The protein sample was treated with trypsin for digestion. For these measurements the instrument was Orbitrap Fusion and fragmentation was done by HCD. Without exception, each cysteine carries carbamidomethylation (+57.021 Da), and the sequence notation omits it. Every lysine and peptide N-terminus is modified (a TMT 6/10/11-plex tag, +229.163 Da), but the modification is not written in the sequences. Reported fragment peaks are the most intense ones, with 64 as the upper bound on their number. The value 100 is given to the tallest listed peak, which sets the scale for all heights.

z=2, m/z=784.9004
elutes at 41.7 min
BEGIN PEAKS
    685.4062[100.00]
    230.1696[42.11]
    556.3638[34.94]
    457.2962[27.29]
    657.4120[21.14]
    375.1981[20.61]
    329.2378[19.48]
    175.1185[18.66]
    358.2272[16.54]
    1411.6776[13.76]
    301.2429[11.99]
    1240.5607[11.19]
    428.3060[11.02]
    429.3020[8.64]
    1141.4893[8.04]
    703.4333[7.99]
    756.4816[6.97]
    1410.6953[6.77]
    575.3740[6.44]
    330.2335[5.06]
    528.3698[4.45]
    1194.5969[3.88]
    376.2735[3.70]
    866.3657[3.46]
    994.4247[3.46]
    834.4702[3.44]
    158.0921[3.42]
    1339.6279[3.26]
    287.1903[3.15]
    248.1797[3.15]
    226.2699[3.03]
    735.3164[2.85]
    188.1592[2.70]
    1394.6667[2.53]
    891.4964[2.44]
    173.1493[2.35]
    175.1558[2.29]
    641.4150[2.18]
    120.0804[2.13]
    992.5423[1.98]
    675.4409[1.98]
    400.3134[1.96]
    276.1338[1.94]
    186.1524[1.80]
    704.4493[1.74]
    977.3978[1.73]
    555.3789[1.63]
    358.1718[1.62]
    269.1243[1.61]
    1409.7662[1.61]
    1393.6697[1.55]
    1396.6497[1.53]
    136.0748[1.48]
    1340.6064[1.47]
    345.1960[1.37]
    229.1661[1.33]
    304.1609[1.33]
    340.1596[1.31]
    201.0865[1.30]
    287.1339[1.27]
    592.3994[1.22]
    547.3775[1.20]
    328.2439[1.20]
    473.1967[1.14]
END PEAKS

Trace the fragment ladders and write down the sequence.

The precursor at m/z 784.9004 with charge 2+ has a neutral mass of 1567.786 Da.

From a start of water plus a proton (19.018), the y ions read from the C-terminal end:
y1 175.1185: +156.1007 = R
y2 304.1609: +129.0424 = E
y3 375.1981: +71.0372 = A
y 866.3657: +491.1676 = residues not identified by this step
y 994.4247: +128.0590 = Q
y 1141.4893: +147.0646 = F
y 1240.5607: +99.0714 = V
The last y ion falls 328.23 short of MH+, which corresponds to V with the terminal +229.16

Reading from the N-terminal end, the b series starts at a proton (1.007):
b1 329.2378: +328.2305 = V with the terminal +229.16
b2 428.3060: +99.0682 = V
b3 575.3740: +147.0680 = F
b4 703.4333: +128.0593 = Q
b5 834.4702: +131.0369 = M
b6 891.4964: +57.0262 = G
b7 992.5423: +101.0459 = T
b9 1194.5969: +202.0546 = possibly D + S (order not shown)
b11 1394.6667: +200.0698 = possibly A + E (order not shown)
MH+ less water exceeds the last b ion by 156.12, corresponding to R

From these steps alone: VVFQMGT[gap 202.0546]AER.

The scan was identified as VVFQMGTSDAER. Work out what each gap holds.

202.0546: SD, 202.059 by calculation
Its calculated mass is 1567.787 Da, and the precursor gives 1567.786.

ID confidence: 0.99
Peak annotations:
- 120.08: immonium F
- 158.09: y1-NH3
- 175.12: y1
- 230.17: intact tag
- 287.13: y2-NH3
- 301.24: a1
- 304.16: y2
- 329.24: b1
- 358.17: y3-NH3
- 375.20: y3
- 400.31: a2
- 428.31: b2
- 473.20: y4-NH3
- 547.38: a3
- 575.37: b3
- 675.44: a4
- 703.43: b4
- 834.47: b5
- 866.37: y8
- 891.50: b6
- 977.40: y9-NH3
- 992.54: b7
- 994.42: y9
- 1141.49: y10
- 1194.60: b9
- 1240.56: y11
- 1394.67: b11